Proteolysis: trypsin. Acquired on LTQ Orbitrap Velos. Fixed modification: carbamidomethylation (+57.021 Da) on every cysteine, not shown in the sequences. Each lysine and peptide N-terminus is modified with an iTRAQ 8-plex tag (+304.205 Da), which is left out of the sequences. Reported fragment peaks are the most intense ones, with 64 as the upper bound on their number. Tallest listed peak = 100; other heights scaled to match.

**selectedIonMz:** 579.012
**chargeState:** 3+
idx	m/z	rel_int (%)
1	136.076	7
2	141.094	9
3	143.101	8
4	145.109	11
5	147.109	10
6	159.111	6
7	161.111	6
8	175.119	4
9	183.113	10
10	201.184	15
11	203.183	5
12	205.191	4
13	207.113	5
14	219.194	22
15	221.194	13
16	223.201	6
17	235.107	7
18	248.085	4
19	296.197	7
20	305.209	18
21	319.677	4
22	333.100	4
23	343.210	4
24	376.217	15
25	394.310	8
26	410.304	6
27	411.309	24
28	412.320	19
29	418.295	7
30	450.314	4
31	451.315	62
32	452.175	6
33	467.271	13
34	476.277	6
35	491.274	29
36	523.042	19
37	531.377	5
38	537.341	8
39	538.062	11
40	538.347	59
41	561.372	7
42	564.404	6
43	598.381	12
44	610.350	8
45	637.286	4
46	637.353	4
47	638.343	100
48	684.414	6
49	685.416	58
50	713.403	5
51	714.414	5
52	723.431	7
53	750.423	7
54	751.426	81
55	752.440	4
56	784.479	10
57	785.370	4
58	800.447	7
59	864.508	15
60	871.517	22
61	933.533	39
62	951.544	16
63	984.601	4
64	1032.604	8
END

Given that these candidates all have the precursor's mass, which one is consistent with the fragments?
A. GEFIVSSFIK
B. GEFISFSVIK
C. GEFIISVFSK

C - GEFIISVFSK. Matched b and y ions: 6 for A, 6 for B and 12 for C.

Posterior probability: 99%
Annotation: 638.343 is b3, 751.426 is b4, 451.315 is y1, 538.347 is y2, 685.416 is y3, 933.533 is b6-H2O, 491.274 is b2, 871.517 is y5, 305.209 is whole tag, 951.544 is b6, 864.508 is b5, 784.479 is y4, 1032.604 is b7-H2O, 610.350 is a3, 723.431 is a4, 235.107 is internal-FS, 207.113 is internal-FS-CO, 343.210 is y3++, 984.601 is y6